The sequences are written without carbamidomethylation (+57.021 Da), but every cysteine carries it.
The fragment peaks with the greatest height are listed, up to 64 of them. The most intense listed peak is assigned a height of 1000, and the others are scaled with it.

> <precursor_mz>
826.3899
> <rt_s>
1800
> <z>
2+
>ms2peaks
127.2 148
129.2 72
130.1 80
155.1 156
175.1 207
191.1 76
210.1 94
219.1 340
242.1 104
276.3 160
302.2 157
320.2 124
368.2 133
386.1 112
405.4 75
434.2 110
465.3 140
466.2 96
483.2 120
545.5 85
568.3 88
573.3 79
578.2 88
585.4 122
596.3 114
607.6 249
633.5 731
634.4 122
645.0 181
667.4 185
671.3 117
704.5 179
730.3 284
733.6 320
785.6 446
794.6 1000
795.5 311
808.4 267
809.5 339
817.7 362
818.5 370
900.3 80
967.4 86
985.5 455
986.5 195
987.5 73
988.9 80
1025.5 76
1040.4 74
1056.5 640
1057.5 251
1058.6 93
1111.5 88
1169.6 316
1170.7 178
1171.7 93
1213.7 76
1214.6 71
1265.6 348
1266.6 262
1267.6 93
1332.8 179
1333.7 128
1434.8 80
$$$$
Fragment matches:
m/z 175.1: y1
m/z 276.3: y2
m/z 405.4: y3
m/z 671.3: y5
m/z 785.6: y6
m/z 985.5: y8
m/z 1056.5: y9
m/z 1169.6: y10
m/z 585.4: y10++
m/z 1332.8: y11
m/z 219.1: b2
m/z 320.2: b3
m/z 483.2: b4
m/z 596.3: b5
m/z 667.4: b6
m/z 302.2: b3-H2O
m/z 465.3: b4-H2O
m/z 578.2: b5-H2O
m/z 191.1: a2
m/z 568.3: a5
m/z 817.7: prec-H2O++
m/z 986.5: y8 M+1
m/z 1057.5: y9 M+1
m/z 1170.7: y10 M+1
m/z 1333.7: y11 M+1
Possible peptides: {"M[Oxidation]ATYLASLNHEETR": "near certain"}
PTMs: oxidation on M1; Formula: C69H110N20O25S; Measured neutral mass: 1650.765 Da; Order taken from the database: M1-A2, S7-L8, H10-E11

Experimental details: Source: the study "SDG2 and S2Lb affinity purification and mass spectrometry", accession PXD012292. organism=Arabidopsis thaliana. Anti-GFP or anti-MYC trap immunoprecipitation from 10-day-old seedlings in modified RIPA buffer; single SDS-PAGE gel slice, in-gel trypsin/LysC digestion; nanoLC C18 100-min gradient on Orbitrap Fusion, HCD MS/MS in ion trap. Sample conditions: material: seedlings; time: 10 days old. The protease here was trypsin. Instrument for these spectra: Orbitrap Fusion. Expect fragment mass errors of up to 0.5 m/z.